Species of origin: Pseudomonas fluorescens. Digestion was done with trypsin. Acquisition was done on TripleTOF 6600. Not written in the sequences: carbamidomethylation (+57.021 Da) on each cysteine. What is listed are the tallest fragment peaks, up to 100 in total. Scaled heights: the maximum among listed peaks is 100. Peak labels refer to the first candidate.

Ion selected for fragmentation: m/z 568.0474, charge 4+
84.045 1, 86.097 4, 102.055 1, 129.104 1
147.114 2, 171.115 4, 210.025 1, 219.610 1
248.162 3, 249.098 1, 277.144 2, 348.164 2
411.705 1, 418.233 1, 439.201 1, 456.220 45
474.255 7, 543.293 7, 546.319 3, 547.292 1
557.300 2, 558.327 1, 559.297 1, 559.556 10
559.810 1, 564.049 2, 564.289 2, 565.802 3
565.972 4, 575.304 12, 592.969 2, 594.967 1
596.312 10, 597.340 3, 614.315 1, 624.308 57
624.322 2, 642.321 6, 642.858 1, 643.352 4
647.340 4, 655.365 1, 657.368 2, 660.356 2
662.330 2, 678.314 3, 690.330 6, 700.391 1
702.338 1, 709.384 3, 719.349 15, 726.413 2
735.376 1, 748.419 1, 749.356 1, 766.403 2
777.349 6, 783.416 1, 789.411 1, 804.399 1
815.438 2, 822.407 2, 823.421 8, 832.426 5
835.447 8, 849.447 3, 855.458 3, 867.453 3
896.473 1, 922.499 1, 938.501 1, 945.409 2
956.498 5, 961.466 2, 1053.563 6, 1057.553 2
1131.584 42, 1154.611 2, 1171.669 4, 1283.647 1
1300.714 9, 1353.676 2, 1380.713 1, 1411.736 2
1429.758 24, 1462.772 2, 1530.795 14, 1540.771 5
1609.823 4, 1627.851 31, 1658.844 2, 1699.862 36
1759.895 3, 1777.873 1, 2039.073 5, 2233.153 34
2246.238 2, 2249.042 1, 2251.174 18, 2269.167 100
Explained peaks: 147.114 = y1+ | 248.162 = y2+ | 474.255 = y4+ | 575.304 = y5+ | 690.330 = y6+ | 789.411 = y7+ | 1171.669 = y10+ | 1300.714 = y11+ | 1429.758 = y12+ | 1530.795 = y13+ | 1627.851 = y14+ | 543.293 = y14+++ | 2039.073 = y18+ | 642.321 = b6+ | 129.104 = y1-H2O+ | 557.300 = y5-H2O+ | 1411.736 = y12-H2O+ | 1609.823 = y14-H2O+ | 456.220 = b4-H2O+ | 277.144 = b5-H2O++ | 624.308 = b6-H2O+ | 822.407 = b8-H2O+ | 411.705 = b8-H2O++ | 1462.772 = b13-H2O+ | 102.055 = a1+ | 2269.167 = precursor+ | 84.045 = immonium E-H2O | 86.097 = immonium L/I
Best candidate: ETSRPAPTEELRLVDTPETK (confidence 0.99)
Theoretical neutral mass: 2268.1598 Da
Mass error: +0.3 ppm
Explained intensity: 53%
Cleavages seen: 12 of 19
Taxon: Pseudomonas fluorescens
Order taken from the database: E1-T2, S3-A6, L11-L13, P17-E18